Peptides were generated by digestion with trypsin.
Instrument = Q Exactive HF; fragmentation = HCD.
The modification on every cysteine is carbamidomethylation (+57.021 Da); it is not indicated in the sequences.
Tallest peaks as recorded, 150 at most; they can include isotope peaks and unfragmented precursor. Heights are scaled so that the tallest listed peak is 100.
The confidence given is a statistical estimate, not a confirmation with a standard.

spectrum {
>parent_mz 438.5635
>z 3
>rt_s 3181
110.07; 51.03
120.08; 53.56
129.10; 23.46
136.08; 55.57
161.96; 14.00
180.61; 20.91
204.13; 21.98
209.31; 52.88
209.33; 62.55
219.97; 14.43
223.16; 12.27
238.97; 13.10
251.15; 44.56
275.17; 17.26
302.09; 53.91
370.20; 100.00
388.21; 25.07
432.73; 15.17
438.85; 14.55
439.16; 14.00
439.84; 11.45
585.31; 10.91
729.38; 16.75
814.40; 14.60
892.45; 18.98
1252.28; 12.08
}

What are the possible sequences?
- HLHLGGNYFAGK	99%

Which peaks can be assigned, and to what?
{"110.07": "H immonium", "120.08": "F immonium", "129.10": "y1-18", "136.08": "Y immonium", "204.13": "y2", "223.16": "a2", "251.15": "b2", "275.17": "y3", "370.20": "b3-18", "388.21": "b3", "585.31": "y5", "729.38": "b7"}